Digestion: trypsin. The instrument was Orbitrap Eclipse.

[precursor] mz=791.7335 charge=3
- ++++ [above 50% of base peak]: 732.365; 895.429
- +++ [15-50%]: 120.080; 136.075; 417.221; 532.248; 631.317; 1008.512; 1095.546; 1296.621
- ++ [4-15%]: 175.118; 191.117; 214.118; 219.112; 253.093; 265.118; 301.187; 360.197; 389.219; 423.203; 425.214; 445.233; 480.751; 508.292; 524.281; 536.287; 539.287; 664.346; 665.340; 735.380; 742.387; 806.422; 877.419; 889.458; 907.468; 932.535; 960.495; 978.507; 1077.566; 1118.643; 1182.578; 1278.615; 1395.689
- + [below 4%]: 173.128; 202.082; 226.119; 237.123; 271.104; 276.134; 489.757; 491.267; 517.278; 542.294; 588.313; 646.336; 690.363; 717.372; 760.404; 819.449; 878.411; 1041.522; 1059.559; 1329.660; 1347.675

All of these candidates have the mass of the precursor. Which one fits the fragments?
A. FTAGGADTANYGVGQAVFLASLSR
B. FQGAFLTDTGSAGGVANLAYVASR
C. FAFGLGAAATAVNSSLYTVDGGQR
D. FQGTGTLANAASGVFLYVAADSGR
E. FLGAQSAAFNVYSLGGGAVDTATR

FAFGLGAAATAVNSSLYTVDGGQR, choice C.

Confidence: secure
Matched peaks:
ion	m/z
y1	175.118
y3	360.197
y4	417.221
y5	532.248
y6	631.317
y7	732.365
y8	895.429
y9	1008.512
y10	1095.546
y11	1182.578
y12	1296.621
y13	1395.689
b2	219.112
b4	423.203
b5	536.287
b7	664.346
b8	735.380
b9	806.422
b10	907.468
b11	978.507
b12	1077.566
y8-H2O	877.419
y12-H2O	1278.615
b7-H2O	646.336
b8-H2O	717.372
b10-H2O	889.458
b11-H2O	960.495
b12-H2O	1059.559
b15-H2O	1347.675
a2	191.117
a5	508.292
internal NS	202.082
internal VN	214.118
internal YT-CO	237.123
internal YT	265.118
internal AFG	276.134
internal AFGL	389.219
immonium F	120.080
immonium Y	136.075